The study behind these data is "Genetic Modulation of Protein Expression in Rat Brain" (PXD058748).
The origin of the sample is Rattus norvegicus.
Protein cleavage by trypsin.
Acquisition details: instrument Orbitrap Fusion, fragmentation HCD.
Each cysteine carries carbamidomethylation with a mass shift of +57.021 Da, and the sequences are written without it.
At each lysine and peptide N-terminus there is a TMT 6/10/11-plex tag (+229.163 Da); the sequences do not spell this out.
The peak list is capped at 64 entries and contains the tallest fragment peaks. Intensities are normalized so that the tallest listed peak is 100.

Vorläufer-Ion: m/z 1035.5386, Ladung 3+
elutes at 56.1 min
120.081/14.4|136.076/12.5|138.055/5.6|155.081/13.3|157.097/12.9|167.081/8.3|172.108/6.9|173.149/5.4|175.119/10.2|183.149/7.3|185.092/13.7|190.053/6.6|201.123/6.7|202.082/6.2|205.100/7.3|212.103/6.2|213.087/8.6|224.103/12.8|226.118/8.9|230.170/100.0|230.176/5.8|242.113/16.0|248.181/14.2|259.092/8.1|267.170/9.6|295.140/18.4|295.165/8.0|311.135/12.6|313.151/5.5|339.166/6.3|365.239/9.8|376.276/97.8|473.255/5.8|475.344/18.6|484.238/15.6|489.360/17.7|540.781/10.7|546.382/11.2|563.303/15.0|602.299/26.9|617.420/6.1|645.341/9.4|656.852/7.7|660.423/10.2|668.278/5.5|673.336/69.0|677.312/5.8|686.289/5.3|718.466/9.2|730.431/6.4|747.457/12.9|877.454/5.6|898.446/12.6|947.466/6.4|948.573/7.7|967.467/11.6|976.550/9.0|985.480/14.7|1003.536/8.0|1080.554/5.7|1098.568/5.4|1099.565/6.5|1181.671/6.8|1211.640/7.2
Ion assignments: {"y1+": 376.276, "y2+": 489.360, "y3+": 617.420, "y4+": 718.466, "y6+": 976.550, "b3+": 473.255, "b4+": 602.299, "b5+": 673.336, "b7+": 898.446, "b8+": 985.480, "b9+": 1098.568, "b10+": 1211.640, "b8-H2O+": 967.467, "b9-H2O+": 1080.554, "a5+": 645.341, "PQS-H2O internal": 295.140, "PQS internal": 313.151, "intact tag": 230.170, "b9+ isotope": 1099.565}
Sequence: GEGEAPQSLLTMEEIQSVEETQIK (99%)
Chemical formula: C127[13C]8H224N30[15N]2O48S; Calculated monoisotopic mass: 3103.6001 Da; Backbone bonds with an ion: 12 of 23; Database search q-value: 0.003; From protein: G protein-coupled receptor kinase (Grk2, F1LMA4); Stretches of unproven order: G1-G3, P6-Q7, T11-V18